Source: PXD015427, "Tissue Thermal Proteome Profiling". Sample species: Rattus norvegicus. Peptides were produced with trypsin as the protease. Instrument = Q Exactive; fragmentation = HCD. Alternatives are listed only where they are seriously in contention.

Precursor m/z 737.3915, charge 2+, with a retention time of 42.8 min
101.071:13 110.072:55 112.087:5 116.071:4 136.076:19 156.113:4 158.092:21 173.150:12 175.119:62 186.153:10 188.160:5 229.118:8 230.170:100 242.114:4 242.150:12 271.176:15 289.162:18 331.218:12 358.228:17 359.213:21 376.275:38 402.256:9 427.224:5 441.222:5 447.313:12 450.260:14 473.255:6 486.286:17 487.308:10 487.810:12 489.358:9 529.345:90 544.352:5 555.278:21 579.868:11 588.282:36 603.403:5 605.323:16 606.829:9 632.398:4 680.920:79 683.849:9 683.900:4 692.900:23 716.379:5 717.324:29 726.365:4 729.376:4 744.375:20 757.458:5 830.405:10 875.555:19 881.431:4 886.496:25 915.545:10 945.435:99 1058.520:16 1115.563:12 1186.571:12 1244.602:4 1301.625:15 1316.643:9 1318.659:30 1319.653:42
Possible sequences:
#1 [+229.1629]-ENDELDIQLR, probability 0.99
PTMs: a TMT 6/10/11-plex tag on the N-terminus; Formula: C59[13C]4H105N16[15N]O23; Calculated monoisotopic mass: 1472.7674 Da; Mass error: +0.7 ppm; Bond coverage: 9 of 9; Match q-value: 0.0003; Protein's organism: Rattus norvegicus; Stretches of unproven order: none
Matched peaks:
101.071 13 imm. Q
110.072 55 unassigned
112.087 5 imm. R-17
116.071 4 unassigned
136.076 19 unassigned
156.113 4 unassigned
158.092 21 y(1)-17
173.150 12 unassigned
175.119 62 y(1)
186.153 10 unassigned
188.160 5 unassigned
229.118 8 unassigned
230.170 100 tag ion
242.114 4 unassigned
242.150 12 unassigned
271.176 15 y(2)-17
289.162 18 unassigned
331.218 12 a(1)
358.228 17 unassigned
359.213 21 b(1)
376.275 38 unassigned
402.256 9 unassigned
427.224 5 unassigned
441.222 5 unassigned
447.313 12 unassigned
450.260 14 unassigned
473.255 6 b(2)
486.286 17 unassigned
487.308 10 unassigned
487.810 12 unassigned
489.358 9 unassigned
529.345 90 y(4)
544.352 5 unassigned
555.278 21 unassigned
579.868 11 unassigned
588.282 36 b(3)
603.403 5 unassigned
605.323 16 unassigned
606.829 9 unassigned
632.398 4 unassigned
680.920 79 unassigned
683.849 9 unassigned
683.900 4 unassigned
692.900 23 unassigned
716.379 5 unassigned
717.324 29 b(4)
726.365 4 unassigned
729.376 4 unassigned
744.375 20 unassigned
757.458 5 y(6)
830.405 10 b(5)
875.555 19 unassigned
881.431 4 unassigned
886.496 25 y(7)
915.545 10 unassigned
945.435 99 b(6)
1058.520 16 b(7)
1115.563 12 y(9)
1186.571 12 b(8)
1244.602 4 unassigned
1301.625 15 unassigned
1316.643 9 unassigned
1318.659 30 unassigned
1319.653 42 unassigned